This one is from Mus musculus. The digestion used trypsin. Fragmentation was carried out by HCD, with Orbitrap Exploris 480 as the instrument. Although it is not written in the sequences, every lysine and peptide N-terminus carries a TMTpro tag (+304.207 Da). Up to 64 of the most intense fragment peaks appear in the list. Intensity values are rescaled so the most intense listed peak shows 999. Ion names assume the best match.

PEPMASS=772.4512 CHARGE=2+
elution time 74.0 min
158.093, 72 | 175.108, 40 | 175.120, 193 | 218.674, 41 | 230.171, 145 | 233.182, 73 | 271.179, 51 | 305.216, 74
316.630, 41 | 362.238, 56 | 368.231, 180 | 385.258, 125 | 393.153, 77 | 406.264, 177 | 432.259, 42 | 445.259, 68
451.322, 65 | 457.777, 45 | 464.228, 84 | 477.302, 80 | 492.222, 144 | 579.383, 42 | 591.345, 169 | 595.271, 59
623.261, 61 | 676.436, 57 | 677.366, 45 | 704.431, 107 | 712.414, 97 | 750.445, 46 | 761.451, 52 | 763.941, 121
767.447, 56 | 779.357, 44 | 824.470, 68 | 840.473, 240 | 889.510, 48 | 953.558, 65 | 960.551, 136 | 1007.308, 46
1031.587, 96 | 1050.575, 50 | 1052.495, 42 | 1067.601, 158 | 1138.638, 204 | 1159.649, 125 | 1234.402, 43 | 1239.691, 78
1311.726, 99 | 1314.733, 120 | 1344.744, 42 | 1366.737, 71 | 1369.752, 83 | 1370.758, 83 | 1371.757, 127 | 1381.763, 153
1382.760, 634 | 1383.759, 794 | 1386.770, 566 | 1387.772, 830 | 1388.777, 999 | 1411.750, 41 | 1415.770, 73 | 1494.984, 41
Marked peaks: y1 (175.120); y3 (385.258); y7 (712.414); y9 (840.473); y10 (953.558); y11 (1067.601); y12 (1138.638); b1 (406.264); b2 (477.302); b3 (591.345); b4 (704.431); b5 (761.451); b7 (889.510); b8 (960.551); b9 (1031.587); b10 (1159.649); y1-NH3 (158.093); y2-NH3 (271.179); y3-NH3 (368.231); y11-NH3 (1050.575); a4 (676.436); precursor-NH3 2+ (763.941); whole tag (305.216)
Plausible peptides:
#1 TANLGAGAAQPLR	confident, 99%
PTMs: only the fixed ones
Molecular formula: C60[13C]7H115N19[15N]2O20
Calculated mass: 1542.8803 Da
Mass error: +4.9 ppm
Explained intensity: 30%
Bond coverage: 11 of 12
Protein: Apolipoprotein E (Apoe, P08226)
Species: Mus musculus
Observed mass: 1542.888 Da
Order not fixed by the main ion series: P11-L12